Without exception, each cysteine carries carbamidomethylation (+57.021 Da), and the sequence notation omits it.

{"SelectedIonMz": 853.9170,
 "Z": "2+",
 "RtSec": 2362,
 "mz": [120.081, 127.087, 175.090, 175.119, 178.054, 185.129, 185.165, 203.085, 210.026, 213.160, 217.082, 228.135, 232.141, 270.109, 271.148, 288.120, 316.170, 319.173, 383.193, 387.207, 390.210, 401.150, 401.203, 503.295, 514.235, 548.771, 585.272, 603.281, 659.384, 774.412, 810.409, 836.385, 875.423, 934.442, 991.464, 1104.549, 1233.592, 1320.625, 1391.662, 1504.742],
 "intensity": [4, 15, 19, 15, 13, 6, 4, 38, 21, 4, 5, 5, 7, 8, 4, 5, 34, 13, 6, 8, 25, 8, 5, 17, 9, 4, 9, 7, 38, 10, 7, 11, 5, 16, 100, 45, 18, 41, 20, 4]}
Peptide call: AMLASEIGCDGVIASGR
Estimated probability: 0.99
Other possibilities: none
Modifications: only the fixed ones; Elemental formula: C69H119N21O25S2; Theoretical neutral mass: 1705.8127 Da; Explained intensity: 82%; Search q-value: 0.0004; Protein: Orotidine 5'-phosphate decarboxylase (pyrF, A0A0S4KT81); Position in protein: 143-159; Protein's organism: Candidatus Nitrospira; Measured neutral mass: 1705.819 Da
Assigned peaks: 175.090 = a2, 175.119 = y1, 185.129 = int(LA), 185.165 = int(VI-CO), 203.085 = b2, 213.160 = int(VI), 217.082 = int(SE), 232.141 = y2, 270.109 = int(ASE-H2O), 288.120 = int(ASE), 316.170 = b3, 319.173 = y3, 387.207 = b4, 390.210 = y4, 401.203 = int(LASE), 503.295 = y5, 585.272 = b6-H2O, 603.281 = b6, 659.384 = y7, 774.412 = y8, 934.442 = y9, 991.464 = y10, 1104.549 = y11, 1233.592 = y12, 1320.625 = y13, 1391.662 = y14, 1504.742 = y15

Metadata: Sampled organism(s): Candidatus Nitrospira inopinata. Proteolysis: trypsin. Fragmentation by HCD; spectra measured on Q Exactive HF.